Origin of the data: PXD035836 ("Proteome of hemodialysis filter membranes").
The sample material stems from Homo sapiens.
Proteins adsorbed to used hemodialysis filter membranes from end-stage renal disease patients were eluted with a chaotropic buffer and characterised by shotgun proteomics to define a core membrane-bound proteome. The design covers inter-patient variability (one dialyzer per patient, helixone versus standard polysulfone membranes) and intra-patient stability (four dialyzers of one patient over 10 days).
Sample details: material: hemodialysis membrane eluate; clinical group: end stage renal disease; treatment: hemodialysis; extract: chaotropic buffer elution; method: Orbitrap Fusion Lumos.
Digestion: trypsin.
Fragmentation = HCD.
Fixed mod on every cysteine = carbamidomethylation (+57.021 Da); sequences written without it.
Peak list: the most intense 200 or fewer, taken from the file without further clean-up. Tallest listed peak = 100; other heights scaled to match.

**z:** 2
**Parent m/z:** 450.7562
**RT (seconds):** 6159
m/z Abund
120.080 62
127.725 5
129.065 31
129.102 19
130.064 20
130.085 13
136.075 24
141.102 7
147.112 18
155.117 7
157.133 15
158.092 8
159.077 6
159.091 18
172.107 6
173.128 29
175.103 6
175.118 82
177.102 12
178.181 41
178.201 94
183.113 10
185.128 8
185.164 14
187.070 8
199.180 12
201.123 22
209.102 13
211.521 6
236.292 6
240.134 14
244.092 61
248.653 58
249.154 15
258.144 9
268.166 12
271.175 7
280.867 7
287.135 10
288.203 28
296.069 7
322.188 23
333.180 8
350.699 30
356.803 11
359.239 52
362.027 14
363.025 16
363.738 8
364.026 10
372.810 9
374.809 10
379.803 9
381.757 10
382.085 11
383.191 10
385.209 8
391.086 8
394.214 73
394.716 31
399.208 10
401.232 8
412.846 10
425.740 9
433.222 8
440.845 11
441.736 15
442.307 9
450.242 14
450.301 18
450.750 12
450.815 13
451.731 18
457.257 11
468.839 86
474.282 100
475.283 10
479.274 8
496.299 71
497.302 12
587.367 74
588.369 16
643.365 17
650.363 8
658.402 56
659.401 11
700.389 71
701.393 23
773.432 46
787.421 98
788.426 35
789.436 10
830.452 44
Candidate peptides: {"LSGFHALR": "near certain"}
PTMs: none | Theoretical neutral mass: 899.4977 Da | Share of listed intensity explained: 44% | Bonds covered: 7 of 7 | Specificity: one end was not made by the enzyme | Residues the ladder does not order: none
Annotated peaks: 120.080 (immonium F); 157.133 (int. AL-CO); 158.092 (y1-NH3); 173.128 (a2); 175.118 (y1); 183.113 (b2-H2O); 185.128 (int. AL); 201.123 (b2); 209.102 (int. HA); 240.134 (b3-H2O); 248.653 (y4^2); 249.154 (y4^2 13C); 258.144 (b3); 271.175 (y2-NH3); 288.203 (y2); 322.188 (y5^2); 350.699 (y6^2); 359.239 (y3); 385.209 (y7-H2O^2); 394.214 (y7^2); 394.716 (y7^2 13C); 479.274 (y4-NH3); 496.299 (y4); 497.302 (y4 13C); 643.365 (y5); 700.389 (y6); 701.393 (y6 13C); 787.421 (y7); 788.426 (y7 13C); 789.436 (y7 13C2)